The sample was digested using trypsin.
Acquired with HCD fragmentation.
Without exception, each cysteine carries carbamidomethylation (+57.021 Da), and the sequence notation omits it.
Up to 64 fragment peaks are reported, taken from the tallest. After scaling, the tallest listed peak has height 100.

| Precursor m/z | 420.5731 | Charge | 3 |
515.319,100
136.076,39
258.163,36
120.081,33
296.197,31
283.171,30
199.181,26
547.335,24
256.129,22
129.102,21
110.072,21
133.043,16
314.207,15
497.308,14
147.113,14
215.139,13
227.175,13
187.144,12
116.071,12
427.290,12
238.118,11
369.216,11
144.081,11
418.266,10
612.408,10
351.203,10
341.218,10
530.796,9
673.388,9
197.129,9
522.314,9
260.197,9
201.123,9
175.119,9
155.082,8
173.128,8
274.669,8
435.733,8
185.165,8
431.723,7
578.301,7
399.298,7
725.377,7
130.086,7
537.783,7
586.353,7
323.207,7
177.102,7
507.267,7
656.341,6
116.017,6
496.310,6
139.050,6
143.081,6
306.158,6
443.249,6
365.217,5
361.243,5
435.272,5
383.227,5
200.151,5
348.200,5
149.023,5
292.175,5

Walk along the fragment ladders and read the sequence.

With a charge of 3+, the precursor at m/z 420.5731 amounts to 1258.697 Da as a neutral molecule.

Reading the y ions from the C-terminus, with water plus a proton (19.018) as the start:
y1 147.113: +128.095 = K
y2 260.197: +113.084 = L/I
y3 361.243: +101.046 = T
y4 418.266: +57.023 = G
y5 515.319: +97.053 = P
y6 586.353: +71.034 = A
y7 673.388: +87.035 = S
Mass difference, last y ion to MH+: 586.32 = an unassigned stretch

The b series goes from the N-terminus, and its starting value is a proton (1.007):
b2 215.139: +214.132 = tentatively L/I + T, order unknown
b3 314.207: +99.068 = V
b4 427.290: +113.083 = L/I

The complement of y 673.388 lies 160.03 from b 427.290: C(+57.02)

Result: [214.132]VLCSAPGTLK, incomplete where a mass is shown. L = Leu or Ile.

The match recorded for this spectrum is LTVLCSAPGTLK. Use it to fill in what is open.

LT weighs 214.132, for the gap of 214.132.
Total: 1258.696 Da calculated, 1258.697 Da from the precursor.

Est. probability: 0.99
Annotated peaks:
129.10 → y1-H2O
130.09 → y1-NH3
133.04 → imm(C(cam))
147.11 → y1
187.14 → a2
197.13 → b2-H2O
201.12 → y4-NH3^2
215.14 → b2
238.12 → int SAP-H2O
256.13 → int SAP
258.16 → y5^2
260.20 → y2
296.20 → b3-H2O
314.21 → b3
361.24 → y3
369.22 → int PGTL
399.30 → a4
418.27 → y4
427.29 → b4
497.31 → y5-H2O
515.32 → y5
586.35 → y6
656.34 → b6-H2O
673.39 → y7